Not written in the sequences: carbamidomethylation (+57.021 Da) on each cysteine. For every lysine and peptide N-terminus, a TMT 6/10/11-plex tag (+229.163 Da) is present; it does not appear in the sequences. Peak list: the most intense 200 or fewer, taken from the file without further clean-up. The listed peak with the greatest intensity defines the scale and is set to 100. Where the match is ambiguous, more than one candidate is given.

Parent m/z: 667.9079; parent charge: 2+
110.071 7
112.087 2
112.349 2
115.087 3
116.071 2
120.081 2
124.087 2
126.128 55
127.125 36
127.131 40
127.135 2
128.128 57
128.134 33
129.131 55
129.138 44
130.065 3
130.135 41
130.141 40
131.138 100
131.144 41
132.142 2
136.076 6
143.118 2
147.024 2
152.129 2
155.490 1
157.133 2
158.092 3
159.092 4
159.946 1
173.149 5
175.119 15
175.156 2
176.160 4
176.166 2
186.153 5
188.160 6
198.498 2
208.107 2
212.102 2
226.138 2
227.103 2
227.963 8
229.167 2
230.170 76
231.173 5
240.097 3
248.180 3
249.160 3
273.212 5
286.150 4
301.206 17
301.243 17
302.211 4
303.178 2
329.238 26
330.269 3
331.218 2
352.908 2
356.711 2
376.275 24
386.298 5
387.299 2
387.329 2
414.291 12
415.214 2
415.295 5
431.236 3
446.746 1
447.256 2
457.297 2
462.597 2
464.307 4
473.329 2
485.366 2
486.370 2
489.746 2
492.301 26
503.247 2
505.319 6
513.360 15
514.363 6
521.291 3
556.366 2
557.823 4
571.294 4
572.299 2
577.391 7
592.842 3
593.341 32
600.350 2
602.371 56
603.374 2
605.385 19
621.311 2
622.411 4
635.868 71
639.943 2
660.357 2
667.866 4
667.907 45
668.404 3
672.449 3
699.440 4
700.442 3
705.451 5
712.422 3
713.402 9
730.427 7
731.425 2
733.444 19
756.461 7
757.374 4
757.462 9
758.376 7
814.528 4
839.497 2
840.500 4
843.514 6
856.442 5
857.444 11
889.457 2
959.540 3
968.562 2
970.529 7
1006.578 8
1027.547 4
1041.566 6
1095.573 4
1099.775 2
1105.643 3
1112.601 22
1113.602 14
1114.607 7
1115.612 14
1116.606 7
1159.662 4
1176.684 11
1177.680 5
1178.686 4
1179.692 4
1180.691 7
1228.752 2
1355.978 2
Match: VYLQPEK [99%]
PTMs: only the fixed ones
Share of listed intensity explained: 63%
Stretches of unproven order: none
Fragment matches: 126.13: reporter ion; 127.13: reporter ion; 127.13: reporter ion; 127.14: reporter ion; 128.13: reporter ion; 128.13: reporter ion; 129.13: reporter ion; 129.14: reporter ion; 130.14: reporter ion; 130.14: reporter ion; 131.14: reporter ion; 131.14: reporter ion; 132.14: reporter ion iso1; 136.08: imm(Y); 230.17: cleaved tag; 231.17: cleaved tag iso1; 301.24: a(1); 329.24: b(1); 356.71: y(4)-H2O(2+); 376.28: y(1); 464.31: a(2); 492.30: b(2); 505.32: y(2); 577.39: a(3); 602.37: y(3); 603.37: y(3) iso1; 605.39: b(3); 667.91: precursor(2+); 668.40: precursor(2+) iso1; 705.45: a(4); 712.42: y(4)-H2O; 713.40: y(4)-NH3; 730.43: y(4); 731.43: y(4) iso1; 733.44: b(4); 843.51: y(5); 959.54: b(6); 1006.58: y(6)

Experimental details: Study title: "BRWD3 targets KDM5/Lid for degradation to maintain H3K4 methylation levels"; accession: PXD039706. Organism(s): Drosophila melanogaster. Sample details: material: embryos; time: 18-24 h after egg laying; extract: anti-HA immunoprecipitation; mixed conditions: BRWD3-HA IP and Oregon-R control IP, 3 replicates each. The proteins were cleaved with trypsin. Instrument and fragmentation method: Orbitrap Fusion, HCD.